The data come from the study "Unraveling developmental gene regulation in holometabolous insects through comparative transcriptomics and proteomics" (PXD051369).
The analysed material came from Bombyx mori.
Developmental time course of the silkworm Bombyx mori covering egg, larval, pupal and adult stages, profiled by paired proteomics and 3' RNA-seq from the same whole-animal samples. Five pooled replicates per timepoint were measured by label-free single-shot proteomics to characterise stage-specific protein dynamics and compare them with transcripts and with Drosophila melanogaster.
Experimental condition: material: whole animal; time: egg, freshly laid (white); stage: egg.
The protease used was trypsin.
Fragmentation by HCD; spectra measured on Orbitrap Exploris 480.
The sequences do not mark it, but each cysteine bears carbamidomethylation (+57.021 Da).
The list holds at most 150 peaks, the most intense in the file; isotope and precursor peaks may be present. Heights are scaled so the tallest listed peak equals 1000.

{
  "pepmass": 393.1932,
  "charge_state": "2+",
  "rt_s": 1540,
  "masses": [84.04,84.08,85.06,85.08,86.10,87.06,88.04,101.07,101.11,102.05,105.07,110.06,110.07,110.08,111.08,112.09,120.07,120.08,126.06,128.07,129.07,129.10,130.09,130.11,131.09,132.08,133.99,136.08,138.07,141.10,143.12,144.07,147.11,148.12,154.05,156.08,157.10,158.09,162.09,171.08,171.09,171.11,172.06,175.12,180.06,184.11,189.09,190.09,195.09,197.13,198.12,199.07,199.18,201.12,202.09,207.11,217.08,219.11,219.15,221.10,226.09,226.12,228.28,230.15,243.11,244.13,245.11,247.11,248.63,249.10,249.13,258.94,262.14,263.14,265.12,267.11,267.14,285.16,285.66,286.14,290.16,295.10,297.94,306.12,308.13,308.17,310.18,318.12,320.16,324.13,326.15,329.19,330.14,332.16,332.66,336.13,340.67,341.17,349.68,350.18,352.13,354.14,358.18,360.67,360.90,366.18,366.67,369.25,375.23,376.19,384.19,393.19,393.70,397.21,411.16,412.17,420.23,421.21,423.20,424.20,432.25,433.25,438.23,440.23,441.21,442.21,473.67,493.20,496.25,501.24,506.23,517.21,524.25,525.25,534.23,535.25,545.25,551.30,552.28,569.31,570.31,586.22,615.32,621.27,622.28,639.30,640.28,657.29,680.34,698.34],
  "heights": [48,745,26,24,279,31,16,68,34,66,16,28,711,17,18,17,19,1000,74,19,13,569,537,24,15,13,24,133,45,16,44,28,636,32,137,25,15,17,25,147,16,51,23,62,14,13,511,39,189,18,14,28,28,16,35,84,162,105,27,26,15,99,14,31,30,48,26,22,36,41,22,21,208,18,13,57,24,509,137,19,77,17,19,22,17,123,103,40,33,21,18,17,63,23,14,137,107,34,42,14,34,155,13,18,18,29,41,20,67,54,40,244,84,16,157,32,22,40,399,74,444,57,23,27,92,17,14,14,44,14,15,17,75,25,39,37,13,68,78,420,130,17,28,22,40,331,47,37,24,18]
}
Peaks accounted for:
y1+ +K 147.11
y2+ +D 262.14
y3+ +L 375.23
y4+ +G 432.25
y5+ +H 569.31
y5++ 285.16
y6+ +E 698.34
y6++ 349.68
b2+ +SE 217.08
b3+ +H 354.14
b4+ +G 411.16
b5+ +L 524.25
y1-H2O+ 129.10
y1-NH3+ 130.09
y2-H2O+ 244.13
y2-NH3+ 245.11
y5-H2O+ 551.30
y5-NH3+ 552.28
y6-H2O++ 340.67
b2-H2O+ 199.07
b3-H2O+ 336.13
b5-H2O+ 506.23
a2+ 189.09
a3+ 326.15
a5+ 496.25
precursor-H2O++ 384.19
precursor++ 393.19
internal GL-CO 143.12
internal GL 171.11
internal HG 195.09
internal EH-H2O 249.10
internal EH 267.11
internal GLD 286.14
internal EHG-H2O 306.12
internal HGL 308.17
internal EHG 324.13
internal HGLD 423.20
immonium E-H2O 84.04
immonium K-NH3 84.08
immonium L/I 86.10
immonium D 88.04
immonium K 101.11
immonium E 102.05
immonium H 110.07
immonium K-NH3 M+1 85.08
immonium H M+1 111.08
y1-H2O+ M+1 130.11
y1-NH3+ M+1 131.09
y1+ M+1 148.12
a2+ M+1 190.09
y2+ M+1 263.14
y5++ M+1 285.66
y6-H2O++ M+1 341.17
y6++ M+1 350.18
precursor++ M+1 393.70
b4+ M+1 412.17
internal HGLD M+1 424.20
y4+ M+1 433.25
b5+ M+1 525.25
y5+ M+1 570.31
Peptide call: SEHGLDK 99%
Calculated mass: 784.3715 Da | Error: +0.4 ppm | Intensity explained: 67% | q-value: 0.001 | From protein: B3/B4 tRNA-binding domain-containing protein (A0A8R1WIQ6) | Location: 30-36 | Organism: Bombyx mori | Neutral mass: 784.372 Da | Cleavage: one end was not made by the enzyme